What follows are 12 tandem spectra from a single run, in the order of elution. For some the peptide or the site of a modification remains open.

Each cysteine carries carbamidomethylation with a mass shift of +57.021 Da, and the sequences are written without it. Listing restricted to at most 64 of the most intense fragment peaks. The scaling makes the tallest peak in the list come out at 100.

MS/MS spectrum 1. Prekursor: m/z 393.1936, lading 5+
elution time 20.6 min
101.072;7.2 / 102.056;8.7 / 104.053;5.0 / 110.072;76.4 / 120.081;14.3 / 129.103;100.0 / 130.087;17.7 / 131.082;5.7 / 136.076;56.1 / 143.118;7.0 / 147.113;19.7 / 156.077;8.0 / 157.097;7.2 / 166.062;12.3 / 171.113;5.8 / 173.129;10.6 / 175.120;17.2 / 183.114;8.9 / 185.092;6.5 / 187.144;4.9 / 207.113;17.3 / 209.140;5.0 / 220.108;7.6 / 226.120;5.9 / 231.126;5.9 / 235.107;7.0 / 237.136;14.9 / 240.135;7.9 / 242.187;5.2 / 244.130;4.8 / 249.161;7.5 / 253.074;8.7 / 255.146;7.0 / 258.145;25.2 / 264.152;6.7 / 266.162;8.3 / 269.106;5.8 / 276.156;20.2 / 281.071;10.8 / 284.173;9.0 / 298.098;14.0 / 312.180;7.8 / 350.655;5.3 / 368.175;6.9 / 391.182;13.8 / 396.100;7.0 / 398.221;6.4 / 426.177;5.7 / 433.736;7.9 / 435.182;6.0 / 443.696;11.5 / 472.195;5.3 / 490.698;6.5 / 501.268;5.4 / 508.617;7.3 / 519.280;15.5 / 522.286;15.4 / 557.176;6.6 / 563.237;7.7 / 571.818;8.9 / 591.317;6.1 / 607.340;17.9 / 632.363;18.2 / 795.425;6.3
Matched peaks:
immonium Q	101.07
immonium E	102.06
immonium H	110.07
y1-18	129.10
y1-17	130.09
immonium Y	136.08
internal-VA-28	143.12
y1	147.11
internal-PS-28	157.10
internal-VA	171.11
internal-PS	185.09
internal-AY-28	207.11
internal-AY	235.11
internal-LK	242.19
internal-KD	244.13
y2-18	258.15
y2	276.16
b2	298.10
y3	391.18
y6^2	398.22
b8-18^2	426.18
y7^2	433.74
b8^2	435.18
b9-17^2	490.70
y4-18	501.27
y4	519.28
b5	557.18
y5	632.36
y6	795.43
Shortlist:
1. CHDGSKPSQVAYLKDEK (99%)
Elemental formula: C83H132N24O29S
Bonds covered: 10 of 16
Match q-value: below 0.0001

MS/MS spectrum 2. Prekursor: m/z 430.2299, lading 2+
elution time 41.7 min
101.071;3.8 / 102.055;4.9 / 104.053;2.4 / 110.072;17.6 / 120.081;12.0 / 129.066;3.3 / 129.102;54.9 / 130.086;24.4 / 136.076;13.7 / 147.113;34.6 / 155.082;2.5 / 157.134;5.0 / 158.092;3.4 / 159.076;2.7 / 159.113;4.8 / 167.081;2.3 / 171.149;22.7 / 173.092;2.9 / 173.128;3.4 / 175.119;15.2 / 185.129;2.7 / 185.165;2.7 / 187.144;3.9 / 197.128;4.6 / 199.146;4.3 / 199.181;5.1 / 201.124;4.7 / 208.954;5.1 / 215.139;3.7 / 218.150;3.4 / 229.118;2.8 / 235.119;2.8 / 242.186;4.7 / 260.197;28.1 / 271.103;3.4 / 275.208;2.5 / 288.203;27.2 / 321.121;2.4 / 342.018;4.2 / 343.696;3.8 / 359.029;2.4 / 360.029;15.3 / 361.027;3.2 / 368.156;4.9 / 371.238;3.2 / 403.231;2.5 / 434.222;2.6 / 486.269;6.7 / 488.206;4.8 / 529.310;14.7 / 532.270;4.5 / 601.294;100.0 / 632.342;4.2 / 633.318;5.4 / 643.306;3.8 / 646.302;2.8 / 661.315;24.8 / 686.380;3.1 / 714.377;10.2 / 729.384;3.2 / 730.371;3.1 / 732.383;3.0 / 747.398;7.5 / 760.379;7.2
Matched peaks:
immonium E	102.06
y1-17	158.09
a2	171.15
y1	175.12
b2	199.15
y2	288.20
y3	403.23
y4	532.27
y5-18	643.31
y5	661.32
y6	760.38
Shortlist:
1. VVEEDLR (99%)
Elemental formula: C36H62N10O14
Bonds covered: 6 of 6
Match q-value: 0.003

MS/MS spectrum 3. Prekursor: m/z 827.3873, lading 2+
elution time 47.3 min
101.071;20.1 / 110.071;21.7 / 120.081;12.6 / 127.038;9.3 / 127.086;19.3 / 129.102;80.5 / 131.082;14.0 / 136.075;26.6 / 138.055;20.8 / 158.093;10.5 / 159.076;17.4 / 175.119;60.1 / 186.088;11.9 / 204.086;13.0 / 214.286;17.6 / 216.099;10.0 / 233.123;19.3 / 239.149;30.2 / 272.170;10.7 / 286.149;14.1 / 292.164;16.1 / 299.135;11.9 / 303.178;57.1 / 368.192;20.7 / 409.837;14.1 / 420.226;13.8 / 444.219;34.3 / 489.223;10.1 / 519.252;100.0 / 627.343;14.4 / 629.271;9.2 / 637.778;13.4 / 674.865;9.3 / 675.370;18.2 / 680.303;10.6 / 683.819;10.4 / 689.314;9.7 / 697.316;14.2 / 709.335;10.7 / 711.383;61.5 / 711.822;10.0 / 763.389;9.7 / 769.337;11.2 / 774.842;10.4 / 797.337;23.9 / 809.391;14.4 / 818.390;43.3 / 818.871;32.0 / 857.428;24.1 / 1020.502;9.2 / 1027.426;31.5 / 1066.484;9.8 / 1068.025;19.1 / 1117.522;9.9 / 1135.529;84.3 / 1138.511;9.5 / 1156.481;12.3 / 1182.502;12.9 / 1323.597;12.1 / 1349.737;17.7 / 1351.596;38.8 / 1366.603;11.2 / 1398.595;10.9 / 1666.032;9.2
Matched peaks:
immonium Q	101.07
immonium Y	136.08
y1-17	158.09
y1	175.12
b2-17	239.15
y2-17	286.15
y2	303.18
b3-17	368.19
y4	519.25
b5	627.34
y12-17^2	769.34
y6	797.34
precursor-18^2	818.39
precursor-17^2	818.87
b7	857.43
b8	1020.50
y8	1027.43
b9-18	1117.52
b9	1135.53
y9	1156.48
a11	1323.60
b11	1351.60
y11	1398.60
Shortlist:
1. VRELETEYDSEQR (99%)
Elemental formula: C68H108N20O28
Bonds covered: 8 of 12
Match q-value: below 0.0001

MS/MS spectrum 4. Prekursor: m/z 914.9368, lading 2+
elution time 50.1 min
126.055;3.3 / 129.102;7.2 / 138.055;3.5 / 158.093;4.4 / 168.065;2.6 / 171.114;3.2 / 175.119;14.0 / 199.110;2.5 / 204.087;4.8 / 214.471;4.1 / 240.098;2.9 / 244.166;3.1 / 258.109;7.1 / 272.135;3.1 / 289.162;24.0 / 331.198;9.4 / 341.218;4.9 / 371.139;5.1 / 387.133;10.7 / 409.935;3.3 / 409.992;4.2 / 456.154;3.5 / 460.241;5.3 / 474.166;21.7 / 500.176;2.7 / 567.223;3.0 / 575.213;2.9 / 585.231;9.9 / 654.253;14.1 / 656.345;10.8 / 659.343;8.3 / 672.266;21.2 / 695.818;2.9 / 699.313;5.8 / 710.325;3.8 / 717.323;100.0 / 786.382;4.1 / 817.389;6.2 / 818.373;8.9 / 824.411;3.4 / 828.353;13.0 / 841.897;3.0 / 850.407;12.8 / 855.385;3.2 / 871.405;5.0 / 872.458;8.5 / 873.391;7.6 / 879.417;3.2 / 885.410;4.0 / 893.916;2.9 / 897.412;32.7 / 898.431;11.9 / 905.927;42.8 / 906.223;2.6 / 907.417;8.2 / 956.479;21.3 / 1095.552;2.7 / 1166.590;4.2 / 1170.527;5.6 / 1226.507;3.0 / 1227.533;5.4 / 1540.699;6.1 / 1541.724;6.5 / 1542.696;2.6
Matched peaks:
y1-17	158.09
y1	175.12
b2-18	240.10
b2	258.11
y3-17	272.14
y3	289.16
b3-18	371.14
b4-18	500.18
y12^2	656.35
y6	659.34
y14^2	786.38
y15-17^2	841.90
y15^2	850.41
b7-18	855.39
b7	873.39
precursor-18^2	905.93
y9	956.48
y10-17	1095.55
y11-17	1166.59
b10	1170.53
b13	1540.70
Shortlist:
1. EQMEQARPAEQLEGGR (90%)
Elemental formula: C73H121N25O28S
Bonds covered: 7 of 15
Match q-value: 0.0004

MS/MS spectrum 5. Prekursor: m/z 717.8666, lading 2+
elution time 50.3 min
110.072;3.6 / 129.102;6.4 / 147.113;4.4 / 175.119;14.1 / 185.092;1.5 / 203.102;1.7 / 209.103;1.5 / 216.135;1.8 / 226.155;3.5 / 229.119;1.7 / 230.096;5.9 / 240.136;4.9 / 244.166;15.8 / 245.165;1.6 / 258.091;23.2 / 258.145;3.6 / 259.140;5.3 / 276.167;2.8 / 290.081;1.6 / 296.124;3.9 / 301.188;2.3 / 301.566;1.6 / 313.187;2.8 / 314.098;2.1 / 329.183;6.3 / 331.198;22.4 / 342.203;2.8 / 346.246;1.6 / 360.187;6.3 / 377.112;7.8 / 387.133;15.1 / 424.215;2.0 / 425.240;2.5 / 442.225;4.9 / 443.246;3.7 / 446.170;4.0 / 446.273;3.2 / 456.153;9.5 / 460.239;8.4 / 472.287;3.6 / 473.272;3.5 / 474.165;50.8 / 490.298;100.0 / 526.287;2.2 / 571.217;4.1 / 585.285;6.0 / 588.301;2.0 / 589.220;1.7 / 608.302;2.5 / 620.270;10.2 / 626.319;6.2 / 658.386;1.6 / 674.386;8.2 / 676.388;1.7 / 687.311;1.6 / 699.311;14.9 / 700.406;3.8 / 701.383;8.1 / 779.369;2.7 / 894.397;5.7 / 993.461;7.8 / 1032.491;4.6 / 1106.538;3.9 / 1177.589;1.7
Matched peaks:
y1-18	129.10
y1	147.11
b3-18	240.14
b3	258.15
a4	301.19
b4	329.18
y3	346.25
y7	779.37
y8	894.40
y9	993.46
y10	1106.54
y11	1177.59
Shortlist:
1. GSLAIVDCSGEAKK (90%)
Elemental formula: C59H103N17O22S
Bonds covered: 7 of 13
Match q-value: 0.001

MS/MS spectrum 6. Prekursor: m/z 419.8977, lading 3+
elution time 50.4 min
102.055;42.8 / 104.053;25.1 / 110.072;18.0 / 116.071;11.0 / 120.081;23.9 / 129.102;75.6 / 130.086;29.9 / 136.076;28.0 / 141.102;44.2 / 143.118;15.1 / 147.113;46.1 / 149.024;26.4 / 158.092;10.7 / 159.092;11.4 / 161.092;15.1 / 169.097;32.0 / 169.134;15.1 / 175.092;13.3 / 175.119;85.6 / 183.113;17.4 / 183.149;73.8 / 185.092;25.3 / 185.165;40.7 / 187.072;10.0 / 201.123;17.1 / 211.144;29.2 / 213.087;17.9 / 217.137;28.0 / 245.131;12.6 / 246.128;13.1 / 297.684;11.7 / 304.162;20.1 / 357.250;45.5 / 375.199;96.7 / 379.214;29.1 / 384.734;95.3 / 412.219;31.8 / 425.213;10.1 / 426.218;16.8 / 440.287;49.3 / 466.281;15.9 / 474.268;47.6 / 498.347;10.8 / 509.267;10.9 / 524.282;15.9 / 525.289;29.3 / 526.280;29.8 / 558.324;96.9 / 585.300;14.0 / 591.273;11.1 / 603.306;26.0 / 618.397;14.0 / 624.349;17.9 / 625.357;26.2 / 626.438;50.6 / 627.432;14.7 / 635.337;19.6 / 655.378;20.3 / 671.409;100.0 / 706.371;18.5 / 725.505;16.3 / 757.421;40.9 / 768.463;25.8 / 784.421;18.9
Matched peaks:
immonium E	102.06
b3-18^2	141.10
y1-17	158.09
y1	175.12
y2	304.16
y3	375.20
y4	474.27
y5-18	585.30
y5	603.31
b7	655.38
b8	784.42
Shortlist:
1. KLGLGGEEVAER (90%)
Elemental formula: C53H92N16O19
Bonds covered: 5 of 11
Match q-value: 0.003

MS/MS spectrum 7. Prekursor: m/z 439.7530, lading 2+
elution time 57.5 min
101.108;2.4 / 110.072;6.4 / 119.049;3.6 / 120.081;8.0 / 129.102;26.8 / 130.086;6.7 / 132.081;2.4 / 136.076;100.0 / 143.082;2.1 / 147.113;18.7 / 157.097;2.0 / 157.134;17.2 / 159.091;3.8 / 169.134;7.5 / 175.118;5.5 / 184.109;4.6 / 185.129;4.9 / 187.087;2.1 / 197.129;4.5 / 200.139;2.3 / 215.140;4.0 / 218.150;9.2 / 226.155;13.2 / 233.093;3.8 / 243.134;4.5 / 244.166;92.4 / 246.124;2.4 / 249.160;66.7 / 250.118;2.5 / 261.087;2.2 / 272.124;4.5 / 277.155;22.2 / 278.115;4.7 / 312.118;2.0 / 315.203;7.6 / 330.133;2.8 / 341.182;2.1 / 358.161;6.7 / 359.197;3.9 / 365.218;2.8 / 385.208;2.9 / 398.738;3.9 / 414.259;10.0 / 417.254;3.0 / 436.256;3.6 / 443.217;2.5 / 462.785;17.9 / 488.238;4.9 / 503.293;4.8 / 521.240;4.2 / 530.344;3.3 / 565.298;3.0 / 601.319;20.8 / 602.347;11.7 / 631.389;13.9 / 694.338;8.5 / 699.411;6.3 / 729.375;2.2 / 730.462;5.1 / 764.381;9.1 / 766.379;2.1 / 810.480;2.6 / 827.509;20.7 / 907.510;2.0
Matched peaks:
immonium K	101.11
y1-18	129.10
y1-17	130.09
immonium Y	136.08
y1	147.11
y2-18	200.14
y2	218.15
a2	249.16
internal-AAE	272.12
b2	277.16
internal-IAAE	385.21
y6	602.35
Shortlist:
1. YIAAELAK (80%)
2. something unlisted (20%)
Probable second peptide in the scan: IYNPPVTLNRK, charge 3, m/z 438.92; its peaks: y3 417.25, y4 530.34, y5 631.39, y6 730.46, y7 827.51

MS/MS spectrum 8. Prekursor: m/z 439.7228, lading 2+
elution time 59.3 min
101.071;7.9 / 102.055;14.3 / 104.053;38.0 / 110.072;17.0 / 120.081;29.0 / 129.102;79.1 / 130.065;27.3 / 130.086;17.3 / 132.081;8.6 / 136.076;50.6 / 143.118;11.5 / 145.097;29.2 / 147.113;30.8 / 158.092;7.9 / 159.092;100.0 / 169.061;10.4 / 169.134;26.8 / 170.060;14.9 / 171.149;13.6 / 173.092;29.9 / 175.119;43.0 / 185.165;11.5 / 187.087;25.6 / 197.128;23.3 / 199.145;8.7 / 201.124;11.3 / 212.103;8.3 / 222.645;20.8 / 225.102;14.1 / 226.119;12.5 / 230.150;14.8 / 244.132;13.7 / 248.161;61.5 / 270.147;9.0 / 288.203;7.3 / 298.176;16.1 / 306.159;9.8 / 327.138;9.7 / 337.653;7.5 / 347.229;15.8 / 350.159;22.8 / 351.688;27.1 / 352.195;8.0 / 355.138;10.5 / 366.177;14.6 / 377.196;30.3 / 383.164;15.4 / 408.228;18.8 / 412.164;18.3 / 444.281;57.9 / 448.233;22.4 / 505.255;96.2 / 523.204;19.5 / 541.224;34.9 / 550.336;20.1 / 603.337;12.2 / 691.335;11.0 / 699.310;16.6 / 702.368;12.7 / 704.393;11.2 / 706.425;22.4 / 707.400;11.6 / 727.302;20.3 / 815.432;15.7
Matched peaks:
y1-18	129.10
y1-17	130.09
y1	147.11
y3	347.23
Shortlist:
1. KGADCLSK (45%)
2. SIETCLR (5%)
3. something unlisted (50%)
More than one sequence is compatible with the scan.

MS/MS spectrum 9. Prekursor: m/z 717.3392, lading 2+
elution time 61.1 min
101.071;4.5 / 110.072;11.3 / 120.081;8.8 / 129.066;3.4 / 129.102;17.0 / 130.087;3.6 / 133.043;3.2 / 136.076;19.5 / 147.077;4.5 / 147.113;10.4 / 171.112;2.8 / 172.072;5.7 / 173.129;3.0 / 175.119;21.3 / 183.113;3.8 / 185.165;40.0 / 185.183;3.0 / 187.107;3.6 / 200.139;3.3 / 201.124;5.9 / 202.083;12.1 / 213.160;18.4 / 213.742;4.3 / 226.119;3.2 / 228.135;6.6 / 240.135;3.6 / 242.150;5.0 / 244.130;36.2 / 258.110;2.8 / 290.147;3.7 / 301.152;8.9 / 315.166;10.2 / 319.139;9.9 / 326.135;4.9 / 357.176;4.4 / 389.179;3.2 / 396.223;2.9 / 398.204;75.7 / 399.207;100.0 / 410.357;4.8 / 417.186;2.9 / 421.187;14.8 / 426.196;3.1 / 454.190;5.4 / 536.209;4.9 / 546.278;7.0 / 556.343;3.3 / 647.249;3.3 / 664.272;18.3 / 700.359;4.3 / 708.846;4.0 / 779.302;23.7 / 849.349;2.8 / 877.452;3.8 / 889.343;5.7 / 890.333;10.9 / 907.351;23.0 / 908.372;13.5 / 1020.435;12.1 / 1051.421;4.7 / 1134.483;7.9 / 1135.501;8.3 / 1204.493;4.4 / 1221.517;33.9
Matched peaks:
immonium Q	101.07
y1	175.12
a2	185.17
b2	213.16
y2	290.15
internal-VSN	301.15
internal-SNL	315.17
internal-LQD	357.18
b4-18	396.22
y3	421.19
y7^2	454.19
y4	536.21
y5-17	647.25
y5	664.27
y6	779.30
y7-18	889.34
y7-17	890.33
y7	907.35
y8	1020.44
y9	1134.48
y10-17	1204.49
y10	1221.52
Shortlist:
1. LVSNLQDQDMDR (99%)
Elemental formula: C57H96N18O23S
Bonds covered: 10 of 11
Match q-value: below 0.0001

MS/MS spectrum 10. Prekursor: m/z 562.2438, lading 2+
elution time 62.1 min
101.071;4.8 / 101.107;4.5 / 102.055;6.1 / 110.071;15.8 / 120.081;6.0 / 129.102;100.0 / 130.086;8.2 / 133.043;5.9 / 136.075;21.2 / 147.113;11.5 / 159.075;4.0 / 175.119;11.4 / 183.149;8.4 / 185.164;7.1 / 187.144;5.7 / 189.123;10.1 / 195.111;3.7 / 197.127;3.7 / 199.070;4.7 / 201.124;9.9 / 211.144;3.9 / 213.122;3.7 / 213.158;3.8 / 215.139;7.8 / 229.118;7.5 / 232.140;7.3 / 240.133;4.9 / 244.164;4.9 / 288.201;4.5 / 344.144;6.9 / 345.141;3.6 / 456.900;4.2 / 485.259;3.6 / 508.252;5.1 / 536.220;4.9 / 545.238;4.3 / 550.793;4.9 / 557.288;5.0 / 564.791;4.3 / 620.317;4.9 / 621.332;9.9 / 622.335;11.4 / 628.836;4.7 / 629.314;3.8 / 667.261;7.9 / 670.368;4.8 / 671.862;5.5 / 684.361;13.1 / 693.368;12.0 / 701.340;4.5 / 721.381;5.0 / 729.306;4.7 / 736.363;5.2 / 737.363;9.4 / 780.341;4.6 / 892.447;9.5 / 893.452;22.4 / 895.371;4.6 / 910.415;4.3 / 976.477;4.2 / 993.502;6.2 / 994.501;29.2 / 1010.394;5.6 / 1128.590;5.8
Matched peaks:
immonium C(cam)	133.04
y1	175.12
a2	201.12
b2	229.12
b3	344.14
y4	536.22
y5	667.26
y6	780.34
y7	895.37
y8	1010.39
Shortlist:
1. LDDLMNSCR (90%)
Elemental formula: C43H74N14O17S2
Bonds covered: 6 of 8
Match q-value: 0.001
Probable second peptide in the scan: KTGVDLFEGR, charge 2, m/z 561.30; its peaks: y2 232.14, y4 508.25, y5 621.33, y6 736.36, y8 892.45

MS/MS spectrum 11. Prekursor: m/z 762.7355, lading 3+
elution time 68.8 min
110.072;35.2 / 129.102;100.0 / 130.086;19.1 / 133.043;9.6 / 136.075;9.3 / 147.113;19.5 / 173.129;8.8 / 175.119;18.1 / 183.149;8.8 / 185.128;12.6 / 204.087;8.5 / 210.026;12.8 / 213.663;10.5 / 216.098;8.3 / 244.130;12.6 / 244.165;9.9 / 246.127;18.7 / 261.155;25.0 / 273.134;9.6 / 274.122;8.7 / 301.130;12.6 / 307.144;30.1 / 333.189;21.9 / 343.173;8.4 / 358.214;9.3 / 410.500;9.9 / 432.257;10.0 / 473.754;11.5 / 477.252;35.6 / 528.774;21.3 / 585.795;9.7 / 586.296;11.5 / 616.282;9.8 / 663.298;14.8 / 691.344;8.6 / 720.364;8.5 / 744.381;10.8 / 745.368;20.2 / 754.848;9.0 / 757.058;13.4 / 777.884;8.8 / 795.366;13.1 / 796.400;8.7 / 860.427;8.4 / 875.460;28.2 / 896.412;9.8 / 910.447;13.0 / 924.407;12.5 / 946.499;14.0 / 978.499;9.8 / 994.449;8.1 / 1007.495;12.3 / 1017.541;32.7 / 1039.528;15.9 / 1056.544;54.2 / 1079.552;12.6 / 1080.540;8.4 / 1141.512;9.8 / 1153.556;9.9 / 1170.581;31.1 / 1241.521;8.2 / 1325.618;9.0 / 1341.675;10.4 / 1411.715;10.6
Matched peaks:
y1-18	129.10
y1-17	130.09
immonium C(cam)	133.04
y1	147.11
internal-LA	185.13
y2-17	244.13
internal-CL-28	246.13
y2	261.16
internal-CL	274.12
y6^2	358.21
b9^2	473.75
y9^2	528.77
y10^2	585.80
y10^2+i	586.30
b6	691.34
b14-17^2	720.36
precursor-17^3	757.06
b15-17^2	777.88
b8	875.46
b9	946.50
y18^2	978.50
b10	1017.54
y9-17	1039.53
y9	1056.54
y20^2	1079.55
y10-17	1153.56
y10	1170.58
y13	1411.72
Shortlist:
1. KTTSCLALAAVNPEDRNALNK (99%)
Elemental formula: C95H164N30O33S
Bonds covered: 11 of 20
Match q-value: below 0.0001

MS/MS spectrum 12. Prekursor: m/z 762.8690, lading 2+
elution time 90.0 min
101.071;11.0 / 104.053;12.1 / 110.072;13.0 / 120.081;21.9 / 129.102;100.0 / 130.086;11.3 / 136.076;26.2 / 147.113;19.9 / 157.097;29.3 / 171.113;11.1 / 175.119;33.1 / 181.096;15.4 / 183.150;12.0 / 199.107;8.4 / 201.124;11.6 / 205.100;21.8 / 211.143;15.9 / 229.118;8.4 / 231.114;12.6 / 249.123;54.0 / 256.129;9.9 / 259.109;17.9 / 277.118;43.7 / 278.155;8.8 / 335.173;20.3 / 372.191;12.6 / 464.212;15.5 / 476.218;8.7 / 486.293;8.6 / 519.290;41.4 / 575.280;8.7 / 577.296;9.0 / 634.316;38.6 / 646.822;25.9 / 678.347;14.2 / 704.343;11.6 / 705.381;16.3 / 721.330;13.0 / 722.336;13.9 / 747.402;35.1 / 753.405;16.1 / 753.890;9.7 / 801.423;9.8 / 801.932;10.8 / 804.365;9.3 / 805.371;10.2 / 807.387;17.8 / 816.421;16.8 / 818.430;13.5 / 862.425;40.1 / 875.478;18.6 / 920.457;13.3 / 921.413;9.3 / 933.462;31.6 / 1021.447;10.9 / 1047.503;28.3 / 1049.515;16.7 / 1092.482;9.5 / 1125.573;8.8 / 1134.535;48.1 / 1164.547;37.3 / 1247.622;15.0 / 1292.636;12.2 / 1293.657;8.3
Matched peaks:
immonium M	104.05
y1-18	129.10
y1-17	130.09
y1	147.11
a2	205.10
y2	278.16
y3	335.17
y4	464.21
b4	476.22
y5	577.30
y11^2	646.82
y6	678.35
y7	807.39
y8	920.46
y9	1049.52
y10	1164.55
y11	1292.64
Shortlist:
1. TMKDELETIEGMK (99%)
Elemental formula: C63H109N15O24S2
Bonds covered: 11 of 12
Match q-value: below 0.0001

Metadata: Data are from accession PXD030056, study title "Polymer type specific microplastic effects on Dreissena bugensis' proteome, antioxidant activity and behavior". The specimen is from Dreissena rostriformis bugensis. The sample: material: digestive gland. Protease: trypsin. MS used: Q Exactive HF-X.